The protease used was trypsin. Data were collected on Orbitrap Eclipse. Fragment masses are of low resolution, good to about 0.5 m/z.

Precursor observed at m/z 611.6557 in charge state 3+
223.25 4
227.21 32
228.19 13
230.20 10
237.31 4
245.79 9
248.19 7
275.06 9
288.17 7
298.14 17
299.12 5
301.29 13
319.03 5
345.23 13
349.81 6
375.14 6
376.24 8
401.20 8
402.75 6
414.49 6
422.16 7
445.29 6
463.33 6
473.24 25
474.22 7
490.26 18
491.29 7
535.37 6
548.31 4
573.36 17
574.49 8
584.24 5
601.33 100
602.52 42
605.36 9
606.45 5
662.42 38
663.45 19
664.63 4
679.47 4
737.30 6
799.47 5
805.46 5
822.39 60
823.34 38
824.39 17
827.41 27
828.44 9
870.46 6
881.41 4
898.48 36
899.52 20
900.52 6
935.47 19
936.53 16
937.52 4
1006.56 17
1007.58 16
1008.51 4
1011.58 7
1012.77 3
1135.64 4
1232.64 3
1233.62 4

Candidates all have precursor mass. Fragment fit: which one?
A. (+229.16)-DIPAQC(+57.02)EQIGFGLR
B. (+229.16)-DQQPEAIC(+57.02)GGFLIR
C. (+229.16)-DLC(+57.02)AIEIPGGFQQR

Option: B; peptide: (+229.16)-DQQPEAIC(+57.02)GGFLIR.

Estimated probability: 99%
Fragment assignments: 288.17: y2+; 401.20: y3+; 548.31: y4+; 605.36: y5+; 662.42: y6+; 822.39: y7+; 935.47: y8+; 1006.56: y9+; 1135.64: y10+; 1232.64: y11+; 345.23: b1+; 473.24: b2+; 601.33: b3+; 301.29: b3++; 827.41: b5+; 898.48: b6+; 1011.58: b7+; 805.46: y7-NH3+; 584.24: b3-NH3+; 881.41: b6-NH3+; 445.29: a2+; 573.36: a3+; 799.47: a5+; 870.46: a6+; 474.22: b2+ isotope; 602.52: b3+ isotope; 663.45: y6+ isotope; 823.34: y7+ isotope; 828.44: b5+ isotope; 899.52: b6+ isotope; 1012.77: b7+ isotope